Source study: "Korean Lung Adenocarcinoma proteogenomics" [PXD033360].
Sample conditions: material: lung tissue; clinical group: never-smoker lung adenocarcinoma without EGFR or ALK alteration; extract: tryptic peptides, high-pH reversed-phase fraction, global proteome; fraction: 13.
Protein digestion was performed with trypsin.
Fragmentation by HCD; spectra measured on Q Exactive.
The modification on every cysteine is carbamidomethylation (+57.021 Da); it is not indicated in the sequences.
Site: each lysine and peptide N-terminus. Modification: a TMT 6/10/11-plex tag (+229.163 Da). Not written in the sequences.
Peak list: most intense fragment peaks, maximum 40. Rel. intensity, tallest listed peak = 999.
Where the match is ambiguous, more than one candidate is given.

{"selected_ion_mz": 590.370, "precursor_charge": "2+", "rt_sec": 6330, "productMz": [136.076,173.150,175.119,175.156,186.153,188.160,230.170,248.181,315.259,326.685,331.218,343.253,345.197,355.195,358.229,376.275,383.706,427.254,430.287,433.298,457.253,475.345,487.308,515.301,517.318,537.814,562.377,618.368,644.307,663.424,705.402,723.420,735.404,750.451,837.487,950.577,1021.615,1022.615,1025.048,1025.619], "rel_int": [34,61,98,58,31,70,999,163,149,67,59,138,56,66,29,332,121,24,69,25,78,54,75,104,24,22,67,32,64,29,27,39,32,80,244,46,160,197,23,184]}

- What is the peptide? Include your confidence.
  - ISSTSVK (almost certain)

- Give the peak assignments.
  376.275 -> y_1 | 475.345 -> y_2 | 562.377 -> y_3 | 663.424 -> y_4 | 750.451 -> y_5 | 837.487 -> y_6 | 343.253 -> b_1 | 430.287 -> b_2 | 517.318 -> b_3 | 618.368 -> b_4 | 705.402 -> b_5 | 315.259 -> a_1 | 230.170 -> tag ion

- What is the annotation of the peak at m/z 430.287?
  m/z 430.287 is assigned as b_2, that is, the first 2 residues (IS), charge 1+.

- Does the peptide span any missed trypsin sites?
  No.

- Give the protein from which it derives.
  Calpain-7 (CAPN7, Q9Y6W3), residues 161 to 167.

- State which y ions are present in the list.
  y1, y2, y3, y4, y5 and y6.